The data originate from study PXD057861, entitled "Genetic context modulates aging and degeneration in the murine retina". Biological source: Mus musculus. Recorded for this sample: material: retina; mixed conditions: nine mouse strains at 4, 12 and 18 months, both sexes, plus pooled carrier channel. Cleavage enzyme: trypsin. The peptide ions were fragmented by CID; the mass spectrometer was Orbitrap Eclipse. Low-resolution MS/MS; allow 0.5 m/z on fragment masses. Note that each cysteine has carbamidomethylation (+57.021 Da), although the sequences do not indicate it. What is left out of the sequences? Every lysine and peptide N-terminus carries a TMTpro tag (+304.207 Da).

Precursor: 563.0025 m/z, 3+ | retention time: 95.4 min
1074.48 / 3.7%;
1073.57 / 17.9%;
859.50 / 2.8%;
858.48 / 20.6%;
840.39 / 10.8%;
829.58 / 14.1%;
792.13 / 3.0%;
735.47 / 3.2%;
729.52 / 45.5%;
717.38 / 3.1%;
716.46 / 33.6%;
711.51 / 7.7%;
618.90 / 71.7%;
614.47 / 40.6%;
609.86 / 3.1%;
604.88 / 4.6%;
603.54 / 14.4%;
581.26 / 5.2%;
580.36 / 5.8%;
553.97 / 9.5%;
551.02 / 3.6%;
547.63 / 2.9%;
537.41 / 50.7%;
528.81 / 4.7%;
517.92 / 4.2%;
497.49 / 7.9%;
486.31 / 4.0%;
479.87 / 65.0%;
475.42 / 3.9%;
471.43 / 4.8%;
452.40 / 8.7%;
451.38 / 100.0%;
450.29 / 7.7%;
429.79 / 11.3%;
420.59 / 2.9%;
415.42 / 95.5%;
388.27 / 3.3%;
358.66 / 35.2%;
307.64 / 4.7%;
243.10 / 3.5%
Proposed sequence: AVQLLEDYK
Confidence: near certain
PTMs: only the fixed ones
Molecular formula: C65[13C]14H129N13[15N]4O22
Monoisotopic mass: 1685.9849 Da
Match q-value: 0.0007
Protein: Sideroflexin-5 (Sfxn5, Q925N0)
Residues: 65-73
Measured neutral mass: 1685.986 Da
Peptide ends: one end was not made by the enzyme
Peak annotations: 451.38 (y(1)+), 614.47 (y(2)+), 307.64 (y(2)++), 729.52 (y(3)+), 858.48 (y(4)+), 429.79 (y(4)++), 486.31 (y(5)++), 475.42 (b(2)+), 603.54 (b(3)+), 716.46 (b(4)+), 358.66 (b(4)++), 829.58 (b(5)+), 415.42 (b(5)++), 479.87 (b(6)++), 1073.57 (b(7)+), 537.41 (b(7)++), 618.90 (b(8)++), 711.51 (y(3)-H2O+), 840.39 (y(4)-H2O+), 609.86 (b(8)-H2O++), 452.40 (y(1)+ iso1), 717.38 (b(4)+ iso1), 859.50 (y(4)+ iso1), 1074.48 (b(7)+ iso1)